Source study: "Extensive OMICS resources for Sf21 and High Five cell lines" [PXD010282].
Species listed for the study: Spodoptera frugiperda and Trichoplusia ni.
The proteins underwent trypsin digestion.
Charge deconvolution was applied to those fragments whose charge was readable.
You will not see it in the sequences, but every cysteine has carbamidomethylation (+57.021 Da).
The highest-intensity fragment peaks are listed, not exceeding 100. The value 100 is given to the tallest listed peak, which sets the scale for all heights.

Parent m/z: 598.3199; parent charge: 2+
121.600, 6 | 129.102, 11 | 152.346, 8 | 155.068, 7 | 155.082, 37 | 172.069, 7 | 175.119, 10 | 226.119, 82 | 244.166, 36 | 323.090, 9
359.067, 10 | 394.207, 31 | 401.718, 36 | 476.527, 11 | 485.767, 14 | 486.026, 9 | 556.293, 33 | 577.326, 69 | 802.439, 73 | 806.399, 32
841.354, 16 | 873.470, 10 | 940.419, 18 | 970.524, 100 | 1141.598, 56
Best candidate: PGAPAPQPPAHR (confident)
Formula: C53H82N18O14 | Theoretical neutral mass: 1194.6258 Da | Backbone bonds with an ion: 6 of 11 | Order not shown by the fragments: P1-G2, P6-Q7, P8-H11
Ions assigned:
ion	m/z
b2	155.082
y1	175.119
b3	226.119
b5	394.207
y7++	401.718
y9++	485.767
y5	577.326
y7	802.439
y8	873.470
y9	970.524